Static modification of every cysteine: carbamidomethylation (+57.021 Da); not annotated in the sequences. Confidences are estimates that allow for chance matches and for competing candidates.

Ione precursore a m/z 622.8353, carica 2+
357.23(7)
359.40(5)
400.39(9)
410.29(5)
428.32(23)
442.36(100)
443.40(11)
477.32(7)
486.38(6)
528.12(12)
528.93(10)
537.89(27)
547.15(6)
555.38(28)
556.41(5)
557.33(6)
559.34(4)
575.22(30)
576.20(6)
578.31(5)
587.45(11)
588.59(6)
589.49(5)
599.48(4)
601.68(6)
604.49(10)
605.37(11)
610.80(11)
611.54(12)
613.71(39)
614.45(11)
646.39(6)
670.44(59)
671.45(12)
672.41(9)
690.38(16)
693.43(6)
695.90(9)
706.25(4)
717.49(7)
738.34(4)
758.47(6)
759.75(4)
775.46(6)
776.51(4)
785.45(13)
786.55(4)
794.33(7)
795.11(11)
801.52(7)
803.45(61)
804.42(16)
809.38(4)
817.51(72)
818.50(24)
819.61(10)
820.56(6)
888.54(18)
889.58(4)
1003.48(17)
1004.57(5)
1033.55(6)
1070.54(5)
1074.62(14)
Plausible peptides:
1) GIADAFDLPGLR (prob. 0.99)
Mods: none
Chemical formula: C56H89N15O17
Mass error: -0.0 ppm
Explained intensity: 72%
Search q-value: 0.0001
Observed mass: 1243.656 Da
Residues the ladder does not order: G1-I2, P9-L11
Explained peaks: 357.23 b4, 400.39 y7-H2O++ or a5, 410.29 b5-H2O, 428.32 b5, 442.36 y4, 443.40 y4 M+1, 537.89 y10++, 555.38 y5, 556.41 y5 M+1, 557.33 b6-H2O, 575.22 b6, 576.20 b6 M+1, 613.71 precursor-H2O++, 670.44 y6, 671.45 y6 M+1, 690.38 b7, 775.46 a8, 785.45 b8-H2O, 786.55 b8-H2O M+1, 803.45 b8, 804.42 b8 M+1, 817.51 y7, 818.50 y7 M+1, 888.54 y8, 889.58 y8 M+1, 1003.48 y9, 1004.57 y9 M+1, 1070.54 b11, 1074.62 y10

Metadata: The analysed material came from Magallana gigas. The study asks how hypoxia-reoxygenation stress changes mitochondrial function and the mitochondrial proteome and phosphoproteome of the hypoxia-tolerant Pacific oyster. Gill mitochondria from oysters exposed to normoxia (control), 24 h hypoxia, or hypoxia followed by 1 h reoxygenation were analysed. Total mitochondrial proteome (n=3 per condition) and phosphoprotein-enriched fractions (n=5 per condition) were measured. Conditions of this sample: material: gill mitochondria; extract: phosphoprotein-enriched mitochondrial proteins. Digest: trypsin. Fragmentation used: CID. Low-resolution MS/MS; allow 0.5 m/z on fragment masses.